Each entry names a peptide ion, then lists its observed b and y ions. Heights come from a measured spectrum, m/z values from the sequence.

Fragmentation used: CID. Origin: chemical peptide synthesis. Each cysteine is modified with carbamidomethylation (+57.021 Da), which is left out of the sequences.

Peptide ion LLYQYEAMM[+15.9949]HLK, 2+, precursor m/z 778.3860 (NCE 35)
227.175/2 = b2
260.197/3 = y2
390.239/4 = b3
397.256/6 = y3
438.209/1 = y7++
518.297/6 = b4
519.741/3 = y8++
544.291/6 = y4
583.770/5 = y9++
648.791/6 = b10++
665.302/91 = y10++
675.332/13 = y5
681.361/7 = b5
705.333/1 = b11++
721.844/14 = y11++
746.369/100 = y6
810.403/4 = b6
875.411/33 = y7
881.440/4 = b7
1012.481/2 = b8
1038.475/60 = y8
1159.516/4 = b9
1166.533/17 = y9
1296.575/7 = b10
1329.597/14 = y10
1409.659/10 = b11
1442.681/1 = y11

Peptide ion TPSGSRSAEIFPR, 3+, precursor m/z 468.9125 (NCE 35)
136.589/1 = y2++
175.119/3 = y1
199.108/21 = b2
210.124/1 = y3++
272.172/7 = y2
286.140/2 = b3
293.651/1 = b6++
331.187/1 = y5++
337.167/3 = b7++
343.161/1 = b4
366.706/1 = y6++
372.685/5 = b8++
410.222/1 = y7++
419.240/12 = y3
437.207/11 = b9++
488.272/3 = y8++
493.749/3 = b10++
531.788/4 = y9++
532.324/12 = y4
560.299/30 = y10++
567.283/2 = b11++
586.294/2 = b6
603.815/100 = y11++
615.809/1 = b12++
652.341/24 = y12++
661.367/5 = y5
673.326/1 = b7
732.404/1 = y6
744.363/1 = b8
819.436/1 = y7
873.406/2 = b9
986.490/1 = b10

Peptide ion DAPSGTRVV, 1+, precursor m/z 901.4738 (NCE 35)
284.124/1 = b3
371.156/1 = b4
373.256/1 = y3
428.178/1 = b5
474.303/1 = y4
529.225/1 = b6
531.325/1 = y5
618.357/1 = y6
685.326/3 = b7
715.410/4 = y7
784.395/2 = b8
786.447/100 = y8

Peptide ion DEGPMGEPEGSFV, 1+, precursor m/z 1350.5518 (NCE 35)
399.151/1 = b4
409.208/1 = y4
530.192/2 = b5
538.251/1 = y5
587.213/1 = b6
635.304/100 = y6
716.256/8 = b7
764.346/3 = y7
813.308/1 = b8
821.368/7 = y8
942.351/10 = b9
952.408/1 = y9
999.372/7 = b10
1049.461/17 = y10
1086.404/28 = b11
1106.482/43 = y11
1233.473/33 = b12
1235.525/2 = y12

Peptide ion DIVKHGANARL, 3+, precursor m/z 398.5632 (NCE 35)
132.102/1 = y1
180.124/1 = y3++
229.118/8 = b2
237.145/1 = y4++
272.664/1 = y5++
288.203/1 = y2
297.174/1 = b5++
301.174/1 = y6++
325.685/1 = b6++
328.187/1 = b3
359.240/3 = y3
361.203/12 = b7++
369.704/15 = y7++
418.225/1 = b8++
433.751/12 = y8++
453.743/1 = b9++
456.282/1 = b4
473.283/8 = y4
483.286/100 = y9++
531.794/1 = b10++
539.828/1 = y10++
544.320/2 = y5
593.341/1 = b5
601.342/5 = y6
650.362/1 = b6
721.399/1 = b7
738.401/6 = y7
866.495/1 = y8

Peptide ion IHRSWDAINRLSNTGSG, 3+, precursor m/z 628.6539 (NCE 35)
204.129/2 = b3++
220.093/1 = y3
251.150/3 = b2
321.140/4 = y4
396.204/1 = y8++
398.198/12 = b6++
407.251/3 = b3
433.717/11 = b7++
435.183/5 = y5
453.225/2 = y9++
490.259/21 = b8++
494.283/4 = b4
509.767/5 = y10++
522.215/12 = y6
545.286/1 = y11++
547.281/12 = b9++
602.799/31 = y12++
625.331/1 = b10++
635.299/1 = y7
680.363/2 = b5
681.873/43 = b11++
725.389/36 = b12++
739.355/2 = y14++
782.411/74 = b13++
791.401/3 = y8
795.390/6 = b6
817.406/13 = y15++
832.934/51 = b14++
861.445/100 = b15++
866.427/4 = b7
905.444/13 = y9
979.511/2 = b8
1018.528/2 = y10
1089.565/1 = y11
1093.554/1 = b9
1204.592/1 = y12

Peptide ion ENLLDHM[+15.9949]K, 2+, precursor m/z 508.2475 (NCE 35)
147.113/8 = y1
244.093/18 = b2
294.148/29 = y2
330.163/12 = y5++
357.177/20 = b3
361.677/4 = b6++
386.705/21 = y6++
431.207/45 = y3
443.726/100 = y7++
470.261/18 = b4
546.234/44 = y4
585.288/43 = b5
659.318/40 = y5
722.347/11 = b6
772.402/18 = y6
869.382/31 = b7
886.445/14 = y7

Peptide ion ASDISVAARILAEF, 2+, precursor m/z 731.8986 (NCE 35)
274.103/1 = b3
295.129/5 = y2
366.166/21 = y3
387.187/1 = b4
410.240/1 = y7++
436.235/2 = b9++
474.219/1 = b5
479.250/7 = y4
492.777/2 = b10++
495.293/1 = y9++
549.319/8 = b11++
573.288/3 = b6
584.838/16 = b12++
592.334/17 = y5
644.325/4 = b7
649.359/65 = b13++
696.380/2 = y13++
715.362/8 = b8
748.435/6 = y6
819.472/9 = y7
871.463/10 = b9
890.509/11 = y8
984.547/15 = b10
989.578/4 = y9
1076.610/7 = y10
1097.631/100 = b11
1168.668/32 = b12
1297.711/2 = b13
1304.721/1 = y12

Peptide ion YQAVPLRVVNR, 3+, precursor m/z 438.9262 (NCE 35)
145.085/1 = y2++
175.119/1 = y1
289.162/1 = y2
292.129/15 = b2
322.204/1 = y5++
363.166/2 = b3
378.746/2 = y6++
388.230/1 = y3
414.740/1 = b7++
462.235/1 = b4
464.274/1 = b8++
476.806/5 = y8++
487.299/1 = y4
512.325/100 = y9++
570.830/1 = b10++
576.354/7 = y10++
643.400/1 = y5
672.372/1 = b6
853.537/1 = y7

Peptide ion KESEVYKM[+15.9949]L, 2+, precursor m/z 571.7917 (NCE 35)
258.145/11 = b2
279.137/34 = y2
287.148/1 = b5++
335.186/1 = y5++
345.177/2 = b3
399.707/1 = y6++
407.232/23 = y3
443.223/1 = y7++
474.219/19 = b4
506.244/34 = b8++
669.364/17 = y5
736.351/28 = b6
798.407/5 = y6
864.446/100 = b7
885.439/44 = y7
1011.482/1 = b8
1014.481/40 = y8